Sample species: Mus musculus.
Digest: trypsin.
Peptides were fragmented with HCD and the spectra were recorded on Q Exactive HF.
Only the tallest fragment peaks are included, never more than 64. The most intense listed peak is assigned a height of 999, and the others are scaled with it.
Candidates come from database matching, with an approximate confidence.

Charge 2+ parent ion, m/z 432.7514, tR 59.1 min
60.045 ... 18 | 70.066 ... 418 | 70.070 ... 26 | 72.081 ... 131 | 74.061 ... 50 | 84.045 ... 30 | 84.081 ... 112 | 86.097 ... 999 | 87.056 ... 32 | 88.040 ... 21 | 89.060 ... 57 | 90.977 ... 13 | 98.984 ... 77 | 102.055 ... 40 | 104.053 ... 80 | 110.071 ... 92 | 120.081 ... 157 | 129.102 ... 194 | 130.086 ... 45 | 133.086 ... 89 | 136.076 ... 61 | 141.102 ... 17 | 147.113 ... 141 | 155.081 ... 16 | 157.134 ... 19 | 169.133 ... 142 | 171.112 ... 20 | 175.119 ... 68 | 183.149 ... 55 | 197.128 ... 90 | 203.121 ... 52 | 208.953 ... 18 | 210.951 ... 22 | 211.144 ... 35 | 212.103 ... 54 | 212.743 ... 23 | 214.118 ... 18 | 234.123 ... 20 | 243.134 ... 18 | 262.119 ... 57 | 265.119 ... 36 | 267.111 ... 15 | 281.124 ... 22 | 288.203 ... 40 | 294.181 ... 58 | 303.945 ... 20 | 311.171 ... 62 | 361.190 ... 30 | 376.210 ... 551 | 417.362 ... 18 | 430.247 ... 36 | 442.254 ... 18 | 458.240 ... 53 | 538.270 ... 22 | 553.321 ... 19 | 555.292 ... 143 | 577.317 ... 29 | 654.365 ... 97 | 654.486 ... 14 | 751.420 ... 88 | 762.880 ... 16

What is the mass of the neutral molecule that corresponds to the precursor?
Multiplying (m/z − 1.00728) by 2 gives a neutral mass of 863.488 Da.

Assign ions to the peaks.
{"y1+": 147.113, "y2+": 294.181, "y4+": 555.292, "y5+": 654.365, "y6+": 751.420, "y6++": 376.210, "b2+": 211.144, "y1-H2O+": 129.102, "y1-NH3+": 130.086, "y4-NH3+": 538.270, "a2+": 183.149, "PV-CO internal": 169.133, "PV internal": 197.128, "VN internal": 214.118, "NF-CO internal": 234.123, "NF internal": 262.119, "PVN internal": 311.171, "VNF internal": 361.190, "PVNF internal": 458.240, "imm(P)": 70.066, "imm(V)": 72.081, "imm(K-NH3)": 84.081, "imm(L/I)": 86.097, "imm(N)": 87.056, "imm(F)": 120.081}

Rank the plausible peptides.
  LPVNFFK, 98%

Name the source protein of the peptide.
C->U-editing enzyme APOBEC-2 (Apobec2, Q9WV35), residues 47 to 53.